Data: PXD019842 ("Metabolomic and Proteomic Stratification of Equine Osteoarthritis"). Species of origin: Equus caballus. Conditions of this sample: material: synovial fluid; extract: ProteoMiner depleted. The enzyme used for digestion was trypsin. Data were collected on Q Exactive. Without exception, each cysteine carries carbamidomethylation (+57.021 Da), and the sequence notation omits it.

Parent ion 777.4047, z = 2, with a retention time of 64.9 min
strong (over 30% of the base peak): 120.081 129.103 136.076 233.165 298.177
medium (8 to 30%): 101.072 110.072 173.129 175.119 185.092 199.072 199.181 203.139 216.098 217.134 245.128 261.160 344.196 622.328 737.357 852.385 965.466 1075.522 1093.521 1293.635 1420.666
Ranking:
1. IFTVQLDDYLNGR: near certain
PTMs: none; Theoretical neutral mass: 1552.7886 Da; Cleavages seen: 7 of 12; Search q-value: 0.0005; Observed mass: 1552.795 Da; Termini: one end was not made by the enzyme; Order not shown by the fragments: I1-F2, T3-V4, Y9-G12
Ions assigned:
imm(Q) 101.072
imm(F) 120.081
imm(Y) 136.076
y1 175.119
a2 233.165
b2 261.160
b3-H2O 344.196
y5 622.328
y6 737.357
y7 852.385
y8 965.466
y9-H2O 1075.522
y9 1093.521
y11 1293.635